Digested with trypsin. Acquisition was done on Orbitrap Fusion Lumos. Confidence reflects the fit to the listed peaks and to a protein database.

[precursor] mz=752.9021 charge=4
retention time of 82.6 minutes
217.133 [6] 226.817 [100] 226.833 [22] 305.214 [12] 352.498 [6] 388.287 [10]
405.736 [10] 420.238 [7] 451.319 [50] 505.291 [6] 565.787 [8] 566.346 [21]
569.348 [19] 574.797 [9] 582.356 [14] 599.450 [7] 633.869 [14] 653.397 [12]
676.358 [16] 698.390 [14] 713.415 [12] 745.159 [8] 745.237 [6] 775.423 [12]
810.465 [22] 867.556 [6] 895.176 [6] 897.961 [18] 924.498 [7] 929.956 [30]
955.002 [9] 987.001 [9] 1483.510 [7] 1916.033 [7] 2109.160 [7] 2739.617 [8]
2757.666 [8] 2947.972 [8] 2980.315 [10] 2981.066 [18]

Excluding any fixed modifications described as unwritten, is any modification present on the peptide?
Yes. Modification(s): a TMTpro tag on the N-terminus, a TMTpro tag on K4, oxidation on M7 and a TMTpro tag on K17.

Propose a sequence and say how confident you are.
(tmtpro)-DWVK(tmtpro)EEM(ox)NSDLLNPFDK(tmtpro)
Estimated probability: 0.99

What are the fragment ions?
451.319 is y1, 929.956 is b10²⁺, 810.465 is y4, 566.346 is y2, 569.348 is b4²⁺, 698.390 is b6²⁺, 633.869 is b5²⁺, 305.214 is whole tag, 713.415 is y3, 405.736 is y4²⁺, 420.238 is b1